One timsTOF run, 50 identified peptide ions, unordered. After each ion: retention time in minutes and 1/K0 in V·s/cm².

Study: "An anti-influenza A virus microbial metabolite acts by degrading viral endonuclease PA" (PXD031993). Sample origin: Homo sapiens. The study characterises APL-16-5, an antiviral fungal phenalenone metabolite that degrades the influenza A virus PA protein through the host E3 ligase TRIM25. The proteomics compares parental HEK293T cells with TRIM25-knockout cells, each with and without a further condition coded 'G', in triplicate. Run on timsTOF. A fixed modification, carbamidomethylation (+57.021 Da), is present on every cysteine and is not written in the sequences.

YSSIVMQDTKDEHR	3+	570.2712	14.3	0.853
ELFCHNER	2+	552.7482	11.3	0.887
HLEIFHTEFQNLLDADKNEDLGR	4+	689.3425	63.7	0.980
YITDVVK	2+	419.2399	26.1	0.780
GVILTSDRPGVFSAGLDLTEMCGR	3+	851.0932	70.5	0.982
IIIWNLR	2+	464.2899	60.2	0.831
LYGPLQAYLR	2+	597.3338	63.2	0.921
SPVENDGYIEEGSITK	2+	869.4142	32.5	1.085
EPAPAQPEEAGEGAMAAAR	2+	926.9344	27.2	1.104
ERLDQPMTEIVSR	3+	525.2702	35.9	0.771
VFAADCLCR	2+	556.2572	30.6	0.905
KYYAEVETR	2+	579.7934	10.9	0.947
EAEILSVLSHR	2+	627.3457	51.0	0.949
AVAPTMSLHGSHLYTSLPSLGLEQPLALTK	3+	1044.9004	71.7	1.162
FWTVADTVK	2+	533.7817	47.6	0.892
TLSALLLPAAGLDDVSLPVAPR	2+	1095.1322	86.9	1.235
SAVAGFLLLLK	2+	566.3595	83.5	0.932
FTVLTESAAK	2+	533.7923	31.5	0.855
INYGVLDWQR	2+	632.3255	55.2	0.950
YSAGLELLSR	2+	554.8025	49.0	0.887
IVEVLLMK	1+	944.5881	54.9	1.166
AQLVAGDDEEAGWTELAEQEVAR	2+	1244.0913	67.6	1.308
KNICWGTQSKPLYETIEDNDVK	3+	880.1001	44.1	0.992
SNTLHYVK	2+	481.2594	9.3	0.852
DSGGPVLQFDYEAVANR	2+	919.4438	61.6	1.134
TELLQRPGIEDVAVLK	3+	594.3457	53.2	0.798
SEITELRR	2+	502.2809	12.9	0.862
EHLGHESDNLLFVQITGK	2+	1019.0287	51.1	1.199
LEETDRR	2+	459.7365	6.8	0.815
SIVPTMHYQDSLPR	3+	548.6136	42.5	0.872
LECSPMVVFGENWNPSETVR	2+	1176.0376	74.5	1.272
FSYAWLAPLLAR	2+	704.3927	86.3	1.007
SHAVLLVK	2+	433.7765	17.5	0.840
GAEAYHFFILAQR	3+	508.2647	58.1	0.782
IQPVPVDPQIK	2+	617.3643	39.3	0.932
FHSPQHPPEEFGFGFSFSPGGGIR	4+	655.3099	63.1	0.875
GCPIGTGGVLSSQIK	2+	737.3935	40.1	1.055
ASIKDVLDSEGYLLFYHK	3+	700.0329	76.0	0.977
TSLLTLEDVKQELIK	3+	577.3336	67.1	0.826
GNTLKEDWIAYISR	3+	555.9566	59.9	0.797
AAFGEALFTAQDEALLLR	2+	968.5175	82.3	1.205
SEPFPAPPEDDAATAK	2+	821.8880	34.7	1.082
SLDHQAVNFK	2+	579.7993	17.1	0.923
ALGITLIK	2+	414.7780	50.8	0.799
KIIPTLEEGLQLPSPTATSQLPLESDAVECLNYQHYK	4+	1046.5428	76.8	1.151
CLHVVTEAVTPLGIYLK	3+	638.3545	68.5	0.973
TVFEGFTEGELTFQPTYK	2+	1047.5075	72.3	1.194
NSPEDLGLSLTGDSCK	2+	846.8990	47.3	1.072
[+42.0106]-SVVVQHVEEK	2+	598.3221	30.2	0.933
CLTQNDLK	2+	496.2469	13.5	0.862